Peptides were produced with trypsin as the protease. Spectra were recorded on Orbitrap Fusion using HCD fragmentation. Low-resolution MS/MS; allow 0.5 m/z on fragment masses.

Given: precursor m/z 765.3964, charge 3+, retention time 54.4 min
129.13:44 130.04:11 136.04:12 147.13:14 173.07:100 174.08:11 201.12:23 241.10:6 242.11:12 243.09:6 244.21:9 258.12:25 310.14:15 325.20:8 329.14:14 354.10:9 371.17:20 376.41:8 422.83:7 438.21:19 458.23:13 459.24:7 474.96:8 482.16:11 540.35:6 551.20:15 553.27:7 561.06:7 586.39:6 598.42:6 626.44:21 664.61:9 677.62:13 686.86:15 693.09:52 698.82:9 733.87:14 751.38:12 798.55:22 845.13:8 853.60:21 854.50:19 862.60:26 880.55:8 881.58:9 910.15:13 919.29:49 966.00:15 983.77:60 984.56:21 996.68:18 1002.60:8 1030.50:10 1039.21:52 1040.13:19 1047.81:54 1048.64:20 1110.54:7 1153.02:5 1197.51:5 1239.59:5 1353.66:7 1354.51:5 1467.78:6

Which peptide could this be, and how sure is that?
1. SLQEIQELDKDDESLIKYK (0.99)

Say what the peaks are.
173.07 a(2) | 983.77 y(16) 2+ | 1047.81 y(17) 2+ | 919.29 y(15) 2+ | 129.13 y(1)-H2O | 862.60 y(14) 2+ | 201.12 b(2) | 798.55 y(13) 2+ | 853.60 y(14)-H2O 2+ | 371.17 y(9) 3+ | 438.21 y(3) | 310.14 y(2) | 551.20 y(4) | 329.14 b(3) | 733.87 y(12) 2+ | 147.13 y(1) | 910.15 y(15)-H2O 2+ | 458.23 b(4) | 677.62 y(11) 2+ | 136.04 imm. Y | 751.38 y(6) | 698.82 b(12)-H2O 2+ or y(17) 3+ | 376.41 y(6) 2+ | 880.55 y(7) | 1110.54 y(9) | 1353.66 y(11) | 553.27 b(5)-H2O | 1354.51 y(11) isotope

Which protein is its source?
Rho GDP dissociation inhibitor (GDI) gamma L homeolog isoform X1 (arhgdig.L, A0A8J0TTL3), residues 62 to 80; it is shared, with other genes numbering 2.